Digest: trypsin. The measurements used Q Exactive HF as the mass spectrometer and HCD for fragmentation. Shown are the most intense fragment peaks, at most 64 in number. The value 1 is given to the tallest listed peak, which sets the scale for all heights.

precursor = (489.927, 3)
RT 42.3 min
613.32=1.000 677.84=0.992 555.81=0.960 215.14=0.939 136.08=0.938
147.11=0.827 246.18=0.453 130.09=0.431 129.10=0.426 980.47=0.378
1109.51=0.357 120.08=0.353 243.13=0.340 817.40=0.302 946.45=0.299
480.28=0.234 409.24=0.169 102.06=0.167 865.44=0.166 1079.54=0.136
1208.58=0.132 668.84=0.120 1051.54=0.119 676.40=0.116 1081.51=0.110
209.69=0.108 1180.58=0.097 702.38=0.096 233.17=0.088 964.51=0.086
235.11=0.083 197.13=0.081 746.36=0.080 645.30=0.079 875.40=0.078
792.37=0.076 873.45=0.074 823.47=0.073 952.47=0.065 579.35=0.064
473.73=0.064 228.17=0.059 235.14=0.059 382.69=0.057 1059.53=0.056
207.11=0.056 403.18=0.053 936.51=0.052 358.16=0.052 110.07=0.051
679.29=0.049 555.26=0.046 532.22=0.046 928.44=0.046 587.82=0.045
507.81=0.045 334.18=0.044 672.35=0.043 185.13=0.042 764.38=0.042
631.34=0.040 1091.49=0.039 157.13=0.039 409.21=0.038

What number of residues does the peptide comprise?
A total of 12 residues.

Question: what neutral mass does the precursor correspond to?
Result 1466.759 Da; calc: (m/z − 1.00728) × 3.

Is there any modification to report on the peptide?
None.

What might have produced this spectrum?
LEDMRFPVAYVK
Assignment confidence: 99%

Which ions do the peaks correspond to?
y1+ 147.11
y2+ 246.18
y3+ 409.24
y4+ 480.28
y5+ 579.35
y6+ 676.40
y7+ 823.47
y9++ 555.81
y10++ 613.32
y11++ 677.84
b2+ 243.13
b3+ 358.16
b5+ 645.30
b6+ 792.37
b9+ 1059.53
y1-H2O+ 129.10
y1-NH3+ 130.09
y2-H2O+ 228.17
y11-H2O++ 668.84
a2+ 215.14
a6+ 764.38
int. PV 197.13
int. AY-CO 207.11
int. AY 235.11
int. VAY 334.18
int. DMR 403.18
int. EDMR 532.22
E immonium 102.06
F immonium 120.08
Y immonium 136.08